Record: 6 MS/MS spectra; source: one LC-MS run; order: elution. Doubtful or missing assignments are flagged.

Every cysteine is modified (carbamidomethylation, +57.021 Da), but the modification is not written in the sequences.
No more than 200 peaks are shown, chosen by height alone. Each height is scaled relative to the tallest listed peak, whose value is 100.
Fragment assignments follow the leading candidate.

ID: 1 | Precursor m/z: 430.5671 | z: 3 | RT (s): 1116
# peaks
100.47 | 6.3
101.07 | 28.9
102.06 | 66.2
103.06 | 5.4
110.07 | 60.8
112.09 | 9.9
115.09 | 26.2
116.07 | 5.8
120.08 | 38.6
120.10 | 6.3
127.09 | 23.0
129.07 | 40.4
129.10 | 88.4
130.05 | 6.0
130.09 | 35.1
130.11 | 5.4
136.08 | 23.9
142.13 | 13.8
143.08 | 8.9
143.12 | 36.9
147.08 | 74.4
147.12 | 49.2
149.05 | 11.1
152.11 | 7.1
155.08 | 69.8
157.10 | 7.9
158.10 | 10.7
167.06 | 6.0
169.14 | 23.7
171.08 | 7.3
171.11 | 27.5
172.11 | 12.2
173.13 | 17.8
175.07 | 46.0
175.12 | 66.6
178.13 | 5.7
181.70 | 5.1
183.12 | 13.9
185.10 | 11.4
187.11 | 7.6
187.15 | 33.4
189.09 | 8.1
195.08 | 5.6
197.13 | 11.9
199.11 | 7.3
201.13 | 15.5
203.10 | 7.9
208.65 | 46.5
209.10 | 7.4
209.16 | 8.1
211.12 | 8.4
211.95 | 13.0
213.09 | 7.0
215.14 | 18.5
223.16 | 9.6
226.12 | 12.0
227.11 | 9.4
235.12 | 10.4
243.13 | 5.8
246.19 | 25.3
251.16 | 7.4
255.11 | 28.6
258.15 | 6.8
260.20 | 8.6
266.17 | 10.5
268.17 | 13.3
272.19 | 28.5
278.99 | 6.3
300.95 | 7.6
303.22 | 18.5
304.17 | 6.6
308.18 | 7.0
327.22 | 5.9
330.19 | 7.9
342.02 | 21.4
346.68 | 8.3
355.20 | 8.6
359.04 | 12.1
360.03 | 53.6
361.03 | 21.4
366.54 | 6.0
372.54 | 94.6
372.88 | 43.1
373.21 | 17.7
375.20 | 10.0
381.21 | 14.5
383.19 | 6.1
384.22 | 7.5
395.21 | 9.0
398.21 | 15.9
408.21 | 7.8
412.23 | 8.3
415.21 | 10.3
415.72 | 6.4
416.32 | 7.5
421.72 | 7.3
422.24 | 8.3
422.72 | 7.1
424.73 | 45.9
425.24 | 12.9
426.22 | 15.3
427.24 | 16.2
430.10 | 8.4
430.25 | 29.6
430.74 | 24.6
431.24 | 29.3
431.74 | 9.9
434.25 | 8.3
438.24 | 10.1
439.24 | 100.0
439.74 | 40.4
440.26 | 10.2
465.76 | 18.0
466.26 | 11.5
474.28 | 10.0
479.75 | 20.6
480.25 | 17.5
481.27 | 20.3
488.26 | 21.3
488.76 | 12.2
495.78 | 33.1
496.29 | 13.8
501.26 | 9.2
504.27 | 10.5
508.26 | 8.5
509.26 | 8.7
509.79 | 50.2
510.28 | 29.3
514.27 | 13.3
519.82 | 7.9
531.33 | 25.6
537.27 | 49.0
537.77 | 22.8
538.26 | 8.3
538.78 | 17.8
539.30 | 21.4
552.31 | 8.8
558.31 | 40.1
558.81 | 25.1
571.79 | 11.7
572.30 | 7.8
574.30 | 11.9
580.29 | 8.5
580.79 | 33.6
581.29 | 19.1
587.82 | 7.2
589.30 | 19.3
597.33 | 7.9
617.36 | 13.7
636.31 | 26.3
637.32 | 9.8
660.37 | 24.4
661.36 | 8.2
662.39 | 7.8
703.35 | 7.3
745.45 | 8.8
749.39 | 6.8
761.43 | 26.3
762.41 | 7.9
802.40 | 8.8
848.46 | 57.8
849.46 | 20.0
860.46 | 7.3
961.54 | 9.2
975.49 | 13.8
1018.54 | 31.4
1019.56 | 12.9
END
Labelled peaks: 175.12 = y_1+ | 303.22 = y_2+ | 208.65 = y_3++ | 531.33 = y_4+ | 266.17 = y_4++ | 660.37 = y_5+ | 761.43 = y_6+ | 381.21 = y_6++ | 848.46 = y_7+ | 424.73 = y_7++ | 961.54 = y_8+ | 481.27 = y_8++ | 1018.54 = y_9+ | 509.79 = y_9++ | 558.31 = y_10++ | 372.54 = y_10+++ | 175.07 = b_2+ | 158.10 = y_1-NH3+ | 415.72 = y_7-H2O++ | 501.26 = y_9-NH3++ | 147.08 = a_2+ | 268.17 = internal-PGL | 355.20 = internal-SPGL | 102.06 = imm E | 112.09 = imm R-NH3 | 209.16 = y_3++ iso1 | 372.88 = y_10+++ iso1 | 373.21 = y_10+++ iso2 | 425.24 = y_7++ iso1 | 558.81 = y_10++ iso1 | 849.46 = y_7+ iso1
Proposed sequence: SSPGLSTEDLKR (prob. 99%)
Measured neutral mass: 1288.679 Da
Order not fixed by the main ion series: none

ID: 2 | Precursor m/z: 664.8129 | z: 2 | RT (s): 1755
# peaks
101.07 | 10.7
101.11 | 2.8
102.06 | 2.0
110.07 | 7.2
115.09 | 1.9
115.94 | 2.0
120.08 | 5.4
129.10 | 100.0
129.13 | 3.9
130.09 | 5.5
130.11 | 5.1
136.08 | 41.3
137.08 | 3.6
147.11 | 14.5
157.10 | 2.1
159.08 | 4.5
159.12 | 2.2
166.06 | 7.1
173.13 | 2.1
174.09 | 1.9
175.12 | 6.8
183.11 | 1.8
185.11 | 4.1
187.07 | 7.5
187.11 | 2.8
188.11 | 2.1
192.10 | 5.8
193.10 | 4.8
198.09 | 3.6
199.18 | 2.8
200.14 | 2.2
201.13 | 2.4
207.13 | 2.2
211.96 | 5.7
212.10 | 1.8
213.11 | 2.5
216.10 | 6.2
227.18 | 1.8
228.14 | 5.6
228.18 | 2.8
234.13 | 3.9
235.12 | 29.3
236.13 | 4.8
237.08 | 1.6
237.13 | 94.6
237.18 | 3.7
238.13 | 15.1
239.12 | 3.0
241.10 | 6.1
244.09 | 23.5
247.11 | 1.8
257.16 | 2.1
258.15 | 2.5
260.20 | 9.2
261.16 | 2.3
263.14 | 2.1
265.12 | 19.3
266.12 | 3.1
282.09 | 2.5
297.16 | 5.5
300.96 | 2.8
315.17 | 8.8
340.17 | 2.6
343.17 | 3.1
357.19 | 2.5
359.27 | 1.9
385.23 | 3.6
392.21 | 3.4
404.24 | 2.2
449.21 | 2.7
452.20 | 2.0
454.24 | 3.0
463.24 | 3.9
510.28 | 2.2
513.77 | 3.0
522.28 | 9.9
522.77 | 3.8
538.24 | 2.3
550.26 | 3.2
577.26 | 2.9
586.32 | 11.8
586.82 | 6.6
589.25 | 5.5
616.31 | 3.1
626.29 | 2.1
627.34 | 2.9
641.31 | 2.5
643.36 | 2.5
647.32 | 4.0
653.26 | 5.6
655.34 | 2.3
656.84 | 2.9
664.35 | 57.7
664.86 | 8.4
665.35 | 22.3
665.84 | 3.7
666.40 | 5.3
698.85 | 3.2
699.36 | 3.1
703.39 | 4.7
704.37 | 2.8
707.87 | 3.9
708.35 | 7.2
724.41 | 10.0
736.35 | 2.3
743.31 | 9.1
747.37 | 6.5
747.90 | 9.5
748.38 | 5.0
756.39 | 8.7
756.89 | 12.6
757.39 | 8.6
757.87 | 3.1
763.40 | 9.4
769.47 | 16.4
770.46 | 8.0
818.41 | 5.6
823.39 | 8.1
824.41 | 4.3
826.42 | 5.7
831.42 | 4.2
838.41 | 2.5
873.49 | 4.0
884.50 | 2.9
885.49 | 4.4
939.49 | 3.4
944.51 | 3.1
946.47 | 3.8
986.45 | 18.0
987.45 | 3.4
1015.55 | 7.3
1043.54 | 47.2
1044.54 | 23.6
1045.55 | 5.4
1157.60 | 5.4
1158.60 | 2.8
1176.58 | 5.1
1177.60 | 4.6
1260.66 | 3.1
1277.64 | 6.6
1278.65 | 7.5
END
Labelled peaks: 147.11 = y_1+ | 261.16 = y_2+ | 392.21 = y_3+ | 463.24 = y_4+ | 736.35 = y_6+ | 823.39 = y_7+ | 986.45 = y_8+ | 187.07 = b_2+ | 244.09 = b_3+ | 343.17 = b_4+ | 129.10 = y_1-H2O+ | 130.09 = y_1-NH3+ | 159.08 = a_2+ | 216.10 = a_3+ | 315.17 = a_4+ | 101.11 = imm K | 136.08 = imm Y | 130.11 = y_1-H2O+ iso1 | 137.08 = imm Y iso1 | 987.45 = y_8+ iso1
Proposed sequence: DAGVYSCIAMNK (prob. 85%); or something unlisted (prob. 15%)
Measured neutral mass: 1327.611 Da
Order not fixed by the main ion series: D1-A2, C7-I8

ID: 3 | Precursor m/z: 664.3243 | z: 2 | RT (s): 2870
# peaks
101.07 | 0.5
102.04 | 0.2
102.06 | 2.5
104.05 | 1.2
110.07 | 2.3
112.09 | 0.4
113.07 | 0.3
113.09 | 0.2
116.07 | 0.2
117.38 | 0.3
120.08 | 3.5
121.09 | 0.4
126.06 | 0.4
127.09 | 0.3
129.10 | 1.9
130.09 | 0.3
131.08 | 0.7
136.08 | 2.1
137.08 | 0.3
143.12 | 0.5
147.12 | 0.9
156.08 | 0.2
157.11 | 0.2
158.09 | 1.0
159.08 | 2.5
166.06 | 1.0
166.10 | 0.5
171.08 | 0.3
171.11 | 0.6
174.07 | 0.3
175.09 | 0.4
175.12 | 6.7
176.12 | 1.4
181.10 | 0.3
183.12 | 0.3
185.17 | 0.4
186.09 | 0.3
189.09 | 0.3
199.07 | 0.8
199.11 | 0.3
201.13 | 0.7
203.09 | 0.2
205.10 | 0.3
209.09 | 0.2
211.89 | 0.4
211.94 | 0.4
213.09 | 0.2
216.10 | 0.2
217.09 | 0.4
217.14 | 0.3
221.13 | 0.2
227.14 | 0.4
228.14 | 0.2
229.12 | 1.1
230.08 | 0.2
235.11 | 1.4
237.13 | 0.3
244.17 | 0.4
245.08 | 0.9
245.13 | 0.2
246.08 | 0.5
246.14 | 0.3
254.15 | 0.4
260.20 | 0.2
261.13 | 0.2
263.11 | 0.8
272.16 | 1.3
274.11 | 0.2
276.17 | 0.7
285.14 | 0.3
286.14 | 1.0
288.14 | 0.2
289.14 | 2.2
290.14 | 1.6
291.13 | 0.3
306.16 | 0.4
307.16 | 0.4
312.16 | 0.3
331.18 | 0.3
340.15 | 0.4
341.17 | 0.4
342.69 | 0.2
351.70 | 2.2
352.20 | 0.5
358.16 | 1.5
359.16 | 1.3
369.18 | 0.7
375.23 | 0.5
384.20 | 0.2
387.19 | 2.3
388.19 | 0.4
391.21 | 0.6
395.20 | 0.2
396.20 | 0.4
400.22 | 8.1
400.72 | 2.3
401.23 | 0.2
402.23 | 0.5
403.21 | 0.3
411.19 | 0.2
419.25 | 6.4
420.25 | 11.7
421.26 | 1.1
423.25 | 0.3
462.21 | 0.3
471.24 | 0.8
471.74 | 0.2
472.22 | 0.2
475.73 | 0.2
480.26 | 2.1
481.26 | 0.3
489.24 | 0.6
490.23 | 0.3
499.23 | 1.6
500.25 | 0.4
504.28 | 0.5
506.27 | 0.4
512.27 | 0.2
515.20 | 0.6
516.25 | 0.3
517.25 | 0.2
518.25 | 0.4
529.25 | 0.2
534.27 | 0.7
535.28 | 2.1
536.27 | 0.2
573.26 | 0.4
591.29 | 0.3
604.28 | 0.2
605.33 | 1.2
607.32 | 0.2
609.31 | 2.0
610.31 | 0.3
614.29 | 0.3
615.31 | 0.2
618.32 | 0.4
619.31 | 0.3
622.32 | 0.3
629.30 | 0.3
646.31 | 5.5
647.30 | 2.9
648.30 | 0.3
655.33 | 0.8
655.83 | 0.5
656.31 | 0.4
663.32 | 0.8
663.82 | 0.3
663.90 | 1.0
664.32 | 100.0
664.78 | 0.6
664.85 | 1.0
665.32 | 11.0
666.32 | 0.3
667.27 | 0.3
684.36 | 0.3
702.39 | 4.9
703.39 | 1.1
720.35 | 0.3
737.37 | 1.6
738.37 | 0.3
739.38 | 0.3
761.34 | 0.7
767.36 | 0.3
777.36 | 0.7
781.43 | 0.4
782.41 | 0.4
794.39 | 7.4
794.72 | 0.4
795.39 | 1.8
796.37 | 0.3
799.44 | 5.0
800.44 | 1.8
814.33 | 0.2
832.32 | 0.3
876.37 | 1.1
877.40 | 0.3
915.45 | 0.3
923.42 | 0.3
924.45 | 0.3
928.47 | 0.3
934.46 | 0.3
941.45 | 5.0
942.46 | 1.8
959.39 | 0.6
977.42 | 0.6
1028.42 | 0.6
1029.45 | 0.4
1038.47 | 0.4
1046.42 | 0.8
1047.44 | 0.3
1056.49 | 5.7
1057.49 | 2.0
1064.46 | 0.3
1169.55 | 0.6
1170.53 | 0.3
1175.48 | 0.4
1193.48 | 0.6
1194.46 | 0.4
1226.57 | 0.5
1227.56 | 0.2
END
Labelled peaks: 175.12 = y_1+ | 276.17 = y_2+ | 423.25 = y_3+ | 480.26 = y_4+ | 609.31 = y_5+ | 737.37 = y_6+ | 369.18 = y_6++ | 794.39 = y_7+ | 941.45 = y_8+ | 471.24 = y_8++ | 1056.49 = y_9+ | 1169.55 = y_10+ | 1226.57 = y_11+ | 159.08 = b_2+ | 272.16 = b_3+ | 387.19 = b_4+ | 534.27 = b_5+ | 591.29 = b_6+ | 158.09 = y_1-NH3+ | 720.35 = y_6-NH3+ | 777.36 = y_7-NH3+ | 924.45 = y_8-NH3+ | 1038.47 = y_9-H2O+ | 254.15 = b_3-H2O+ | 516.25 = b_5-H2O+ | 131.08 = a_2+ | 244.17 = a_3+ | 506.27 = a_5+ | 655.33 = precursor-H2O++ | 664.32 = precursor++ | 286.14 = internal-GLD | 101.07 = imm Q | 102.06 = imm E | 112.09 = imm R-NH3 | 120.08 = imm F | 121.09 = imm F iso1 | 176.12 = y_1+ iso1 | 388.19 = b_4+ iso1 | 471.74 = y_8++ iso1 | 610.31 = y_5+ iso1 | 655.83 = precursor-H2O++ iso1 | 738.37 = y_6+ iso1 | 795.39 = y_7+ iso1 | 942.46 = y_8+ iso1 | 1057.49 = y_9+ iso1 | 1227.56 = y_11+ iso1
Proposed sequence: TGLDFGQEGFTR (prob. 99%)
Measured neutral mass: 1326.634 Da
Order not fixed by the main ion series: none

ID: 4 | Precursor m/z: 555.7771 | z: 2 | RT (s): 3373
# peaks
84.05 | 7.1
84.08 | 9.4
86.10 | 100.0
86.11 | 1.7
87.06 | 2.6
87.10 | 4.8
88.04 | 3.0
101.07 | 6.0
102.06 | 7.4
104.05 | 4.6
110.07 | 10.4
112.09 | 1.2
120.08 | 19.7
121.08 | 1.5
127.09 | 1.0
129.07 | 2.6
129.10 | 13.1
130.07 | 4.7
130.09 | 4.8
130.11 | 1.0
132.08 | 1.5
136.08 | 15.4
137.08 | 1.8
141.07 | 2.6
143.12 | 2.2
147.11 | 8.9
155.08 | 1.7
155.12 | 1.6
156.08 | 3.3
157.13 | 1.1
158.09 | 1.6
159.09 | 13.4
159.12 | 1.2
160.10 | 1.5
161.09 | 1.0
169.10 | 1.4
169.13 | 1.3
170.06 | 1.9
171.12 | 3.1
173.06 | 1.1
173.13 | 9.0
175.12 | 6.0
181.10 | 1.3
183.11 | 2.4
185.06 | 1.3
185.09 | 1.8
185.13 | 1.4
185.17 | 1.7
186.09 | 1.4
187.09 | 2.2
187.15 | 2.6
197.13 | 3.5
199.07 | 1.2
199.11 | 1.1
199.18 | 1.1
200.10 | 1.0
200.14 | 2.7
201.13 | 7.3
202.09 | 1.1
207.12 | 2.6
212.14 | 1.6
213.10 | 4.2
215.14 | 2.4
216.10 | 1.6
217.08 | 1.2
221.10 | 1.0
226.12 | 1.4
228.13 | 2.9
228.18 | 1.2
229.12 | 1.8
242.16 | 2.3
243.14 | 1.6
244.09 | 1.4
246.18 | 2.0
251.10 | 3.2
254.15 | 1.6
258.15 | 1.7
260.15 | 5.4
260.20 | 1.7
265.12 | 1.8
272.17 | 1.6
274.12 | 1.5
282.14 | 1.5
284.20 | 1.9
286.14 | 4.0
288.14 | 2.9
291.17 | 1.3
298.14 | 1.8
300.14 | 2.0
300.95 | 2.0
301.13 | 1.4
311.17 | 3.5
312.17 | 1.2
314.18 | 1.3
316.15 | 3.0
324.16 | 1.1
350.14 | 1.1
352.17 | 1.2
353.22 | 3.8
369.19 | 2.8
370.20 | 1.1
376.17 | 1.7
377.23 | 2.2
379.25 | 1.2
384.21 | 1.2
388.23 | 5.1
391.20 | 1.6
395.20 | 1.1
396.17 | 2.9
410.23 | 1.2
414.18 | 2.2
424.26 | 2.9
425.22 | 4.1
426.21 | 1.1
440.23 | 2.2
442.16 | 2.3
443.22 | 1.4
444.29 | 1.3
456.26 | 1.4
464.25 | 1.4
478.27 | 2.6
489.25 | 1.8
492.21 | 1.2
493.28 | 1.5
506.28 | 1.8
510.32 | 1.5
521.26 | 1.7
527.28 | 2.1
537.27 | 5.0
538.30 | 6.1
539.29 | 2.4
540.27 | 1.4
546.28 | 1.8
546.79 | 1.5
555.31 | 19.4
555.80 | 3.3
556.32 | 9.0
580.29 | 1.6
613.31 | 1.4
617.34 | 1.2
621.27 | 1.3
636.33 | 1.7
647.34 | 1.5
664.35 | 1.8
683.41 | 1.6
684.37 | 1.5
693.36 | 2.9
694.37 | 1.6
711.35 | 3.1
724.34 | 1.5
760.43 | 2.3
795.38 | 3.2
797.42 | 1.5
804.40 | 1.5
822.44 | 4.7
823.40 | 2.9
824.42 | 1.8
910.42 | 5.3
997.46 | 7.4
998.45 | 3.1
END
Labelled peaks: 147.11 = y_1+ | 246.18 = y_2+ | 377.23 = y_3+ | 478.27 = y_4+ | 664.35 = y_5+ | 795.38 = y_6+ | 910.42 = y_7+ | 997.46 = y_8+ | 201.13 = b_2+ | 316.15 = b_3+ | 129.10 = y_1-H2O+ | 130.09 = y_1-NH3+ | 647.34 = y_5-NH3+ | 324.16 = y_5-NH3++ | 183.11 = b_2-H2O+ | 298.14 = b_3-H2O+ | 173.13 = a_2+ | 84.08 = imm K-NH3 | 86.10 = imm L/I | 88.04 = imm D | 104.05 = imm M | 159.09 = imm W | 87.10 = imm L/I iso1 | 130.11 = y_1-H2O+ iso1 | 160.10 = imm W iso1
Proposed sequence: ISDMWTMVK (prob. 99%)
Measured neutral mass: 1109.540 Da
Order not fixed by the main ion series: none

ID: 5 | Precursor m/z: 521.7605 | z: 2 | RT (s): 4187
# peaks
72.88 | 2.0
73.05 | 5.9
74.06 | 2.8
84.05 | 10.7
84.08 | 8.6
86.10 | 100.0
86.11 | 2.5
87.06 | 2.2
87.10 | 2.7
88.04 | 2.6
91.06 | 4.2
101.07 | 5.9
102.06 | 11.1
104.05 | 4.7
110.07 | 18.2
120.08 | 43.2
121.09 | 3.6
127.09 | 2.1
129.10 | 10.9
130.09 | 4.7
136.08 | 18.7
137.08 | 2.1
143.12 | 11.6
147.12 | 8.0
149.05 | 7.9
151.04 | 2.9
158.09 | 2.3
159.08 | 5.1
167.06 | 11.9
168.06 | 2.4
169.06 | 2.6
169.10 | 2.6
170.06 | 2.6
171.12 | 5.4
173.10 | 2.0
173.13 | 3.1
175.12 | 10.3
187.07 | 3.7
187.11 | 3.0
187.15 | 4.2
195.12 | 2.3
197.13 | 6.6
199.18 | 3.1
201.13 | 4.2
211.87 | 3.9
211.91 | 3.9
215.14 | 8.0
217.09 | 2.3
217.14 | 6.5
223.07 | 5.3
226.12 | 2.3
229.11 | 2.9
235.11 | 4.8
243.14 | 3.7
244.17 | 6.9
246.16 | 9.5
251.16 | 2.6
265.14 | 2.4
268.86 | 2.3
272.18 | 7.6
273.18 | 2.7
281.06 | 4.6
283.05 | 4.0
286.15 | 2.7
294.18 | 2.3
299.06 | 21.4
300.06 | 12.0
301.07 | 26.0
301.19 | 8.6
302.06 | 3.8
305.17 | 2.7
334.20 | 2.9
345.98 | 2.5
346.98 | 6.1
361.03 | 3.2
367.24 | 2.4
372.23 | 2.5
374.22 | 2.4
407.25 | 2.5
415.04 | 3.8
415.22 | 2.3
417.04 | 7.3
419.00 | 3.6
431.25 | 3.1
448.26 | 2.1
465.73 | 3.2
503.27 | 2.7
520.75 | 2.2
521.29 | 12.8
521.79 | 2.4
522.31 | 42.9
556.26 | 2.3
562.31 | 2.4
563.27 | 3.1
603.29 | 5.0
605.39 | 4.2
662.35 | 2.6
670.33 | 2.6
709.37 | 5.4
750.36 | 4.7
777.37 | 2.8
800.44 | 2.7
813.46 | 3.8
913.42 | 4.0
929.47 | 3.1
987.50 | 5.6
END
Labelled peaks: 147.12 = y_1+ | 301.19 = y_3+ | 448.26 = y_4+ | 562.31 = y_5+ | 187.07 = b_2+ | 130.09 = y_1-NH3+ | 187.11 = y_2-NH3+ | 88.04 = a_1+ | 159.08 = a_2+ | 84.08 = imm K-NH3 | 87.06 = imm N | 120.08 = imm F | 121.09 = imm F iso1
Proposed sequence: DAFFNFPGK (prob. 80%); or something unlisted (prob. 20%)
Measured neutral mass: 1041.506 Da

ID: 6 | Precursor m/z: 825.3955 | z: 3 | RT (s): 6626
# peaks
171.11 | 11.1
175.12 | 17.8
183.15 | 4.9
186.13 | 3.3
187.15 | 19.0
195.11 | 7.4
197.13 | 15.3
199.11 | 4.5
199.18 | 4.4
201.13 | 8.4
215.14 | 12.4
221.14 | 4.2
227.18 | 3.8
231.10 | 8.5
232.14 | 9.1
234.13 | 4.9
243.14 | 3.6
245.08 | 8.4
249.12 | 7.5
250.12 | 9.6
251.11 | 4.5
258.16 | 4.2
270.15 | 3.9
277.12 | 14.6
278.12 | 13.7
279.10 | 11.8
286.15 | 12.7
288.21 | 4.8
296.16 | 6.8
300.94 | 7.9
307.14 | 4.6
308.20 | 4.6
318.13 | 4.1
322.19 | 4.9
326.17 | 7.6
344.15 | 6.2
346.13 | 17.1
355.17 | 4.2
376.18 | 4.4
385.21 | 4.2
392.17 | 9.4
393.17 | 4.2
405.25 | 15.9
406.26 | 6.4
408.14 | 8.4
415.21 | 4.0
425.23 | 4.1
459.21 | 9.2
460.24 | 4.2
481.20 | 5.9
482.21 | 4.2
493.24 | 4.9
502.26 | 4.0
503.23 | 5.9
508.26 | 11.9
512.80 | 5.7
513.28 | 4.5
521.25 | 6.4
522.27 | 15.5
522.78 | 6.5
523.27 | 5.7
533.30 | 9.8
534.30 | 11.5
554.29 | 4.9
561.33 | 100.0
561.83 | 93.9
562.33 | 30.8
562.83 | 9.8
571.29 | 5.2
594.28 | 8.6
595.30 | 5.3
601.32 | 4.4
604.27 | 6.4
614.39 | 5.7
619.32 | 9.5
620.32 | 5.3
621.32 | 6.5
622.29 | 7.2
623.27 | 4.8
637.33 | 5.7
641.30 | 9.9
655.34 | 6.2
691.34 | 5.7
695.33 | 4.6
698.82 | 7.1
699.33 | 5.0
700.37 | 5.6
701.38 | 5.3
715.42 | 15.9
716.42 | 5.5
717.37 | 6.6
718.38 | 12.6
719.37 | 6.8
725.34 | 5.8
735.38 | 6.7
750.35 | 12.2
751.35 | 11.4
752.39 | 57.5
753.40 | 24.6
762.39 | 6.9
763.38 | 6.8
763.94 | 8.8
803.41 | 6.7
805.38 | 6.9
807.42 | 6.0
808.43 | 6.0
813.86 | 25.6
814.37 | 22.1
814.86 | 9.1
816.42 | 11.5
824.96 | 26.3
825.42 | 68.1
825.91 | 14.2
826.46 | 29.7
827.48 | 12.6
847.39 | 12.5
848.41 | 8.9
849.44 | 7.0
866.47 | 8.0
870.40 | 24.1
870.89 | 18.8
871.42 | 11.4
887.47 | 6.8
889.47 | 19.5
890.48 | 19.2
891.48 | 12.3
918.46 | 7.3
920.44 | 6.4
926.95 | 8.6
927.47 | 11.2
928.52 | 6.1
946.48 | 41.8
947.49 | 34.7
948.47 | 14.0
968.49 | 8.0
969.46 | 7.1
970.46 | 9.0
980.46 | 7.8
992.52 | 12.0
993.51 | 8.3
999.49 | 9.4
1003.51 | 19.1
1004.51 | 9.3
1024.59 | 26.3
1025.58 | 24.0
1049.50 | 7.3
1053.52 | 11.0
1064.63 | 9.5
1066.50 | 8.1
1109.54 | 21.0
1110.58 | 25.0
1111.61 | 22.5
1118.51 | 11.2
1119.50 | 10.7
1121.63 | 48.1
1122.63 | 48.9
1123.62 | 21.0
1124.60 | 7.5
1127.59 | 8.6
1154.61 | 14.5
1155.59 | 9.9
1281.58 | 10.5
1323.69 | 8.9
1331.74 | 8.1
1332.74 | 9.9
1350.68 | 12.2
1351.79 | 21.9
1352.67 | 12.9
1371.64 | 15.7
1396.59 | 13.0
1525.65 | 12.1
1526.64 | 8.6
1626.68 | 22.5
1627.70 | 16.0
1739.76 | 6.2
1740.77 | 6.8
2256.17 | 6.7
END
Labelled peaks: 175.12 = y_1+ | 322.19 = y_2+ | 508.26 = y_3+ | 655.34 = y_4+ | 752.39 = y_5+ | 889.47 = y_6+ | 1003.51 = y_7+ | 502.26 = y_7++ | 1118.51 = y_8+ | 1281.58 = y_9+ | 641.30 = y_9++ | 1396.59 = y_10+ | 698.82 = y_10++ | 1525.65 = y_11+ | 1626.68 = y_12+ | 813.86 = y_12++ | 1739.76 = y_13+ | 870.40 = y_13++ | 926.95 = y_14++ | 215.14 = b_2+ | 459.21 = b_4+ | 637.33 = y_4-H2O+ | 735.38 = y_5-NH3+ | 197.13 = b_2-H2O+ | 326.17 = b_3-H2O+ | 604.27 = b_5-H2O+ | 187.15 = a_2+ | 346.13 = internal-TED | 753.40 = y_5+ iso1 | 1004.51 = y_7+ iso1 | 1740.77 = y_13+ iso1
Proposed sequence: ITEDYLLTEDYDNHPFWFR (prob. 99%)
Measured neutral mass: 2473.165 Da
Order not fixed by the main ion series: I1-T2, E3-D4

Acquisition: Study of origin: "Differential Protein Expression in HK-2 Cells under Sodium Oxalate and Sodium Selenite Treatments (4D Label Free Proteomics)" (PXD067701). Taxonomy: Homo sapiens. Experimental condition: strain: HK-2; material: cells. Protein digestion was performed with trypsin. Spectra were recorded on Q Exactive using HCD fragmentation.